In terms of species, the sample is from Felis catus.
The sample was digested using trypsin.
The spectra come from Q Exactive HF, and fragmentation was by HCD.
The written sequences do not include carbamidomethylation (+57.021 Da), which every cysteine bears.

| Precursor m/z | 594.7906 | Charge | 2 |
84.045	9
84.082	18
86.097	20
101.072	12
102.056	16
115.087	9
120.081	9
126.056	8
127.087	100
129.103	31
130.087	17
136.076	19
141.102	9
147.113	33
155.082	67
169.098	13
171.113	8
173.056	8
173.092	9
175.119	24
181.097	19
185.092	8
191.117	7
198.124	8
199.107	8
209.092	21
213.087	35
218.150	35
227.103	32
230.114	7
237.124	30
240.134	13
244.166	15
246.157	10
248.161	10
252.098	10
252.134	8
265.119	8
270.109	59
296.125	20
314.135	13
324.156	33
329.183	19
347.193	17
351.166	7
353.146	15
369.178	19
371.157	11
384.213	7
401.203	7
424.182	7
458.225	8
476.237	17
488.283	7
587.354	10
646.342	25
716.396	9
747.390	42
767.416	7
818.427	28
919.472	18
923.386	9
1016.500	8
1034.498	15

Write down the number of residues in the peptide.
Peptide length = 12 residues.

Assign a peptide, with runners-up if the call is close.
GPDTATGLEEAK [very strong]

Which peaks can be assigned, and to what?
m/z 147.113: y1
m/z 218.150: y2
m/z 347.193: y3
m/z 476.237: y4
m/z 646.342: y6
m/z 747.390: y7
m/z 818.427: y8
m/z 919.472: y9
m/z 1034.498: y10
m/z 155.082: b2
m/z 270.109: b3
m/z 371.157: b4
m/z 129.103: y1-H2O
m/z 130.087: y1-NH3
m/z 329.183: y3-H2O
m/z 458.225: y4-H2O
m/z 401.203: y8-NH3++
m/z 1016.500: y10-H2O
m/z 252.098: b3-H2O
m/z 353.146: b4-H2O
m/z 424.182: b5-H2O
m/z 127.087: a2
m/z 171.113: int GL
m/z 173.092: int TA
m/z 185.092: int PD-CO
m/z 213.087: int PD
m/z 230.114: int ATG
m/z 296.125: int PDT-H2O
m/z 314.135: int PDT
m/z 84.045: Imm-E-H2O
m/z 84.082: Imm-K-NH3
m/z 86.097: Imm-L/I
m/z 102.056: Imm-E

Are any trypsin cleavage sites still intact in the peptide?
Zero missed sites.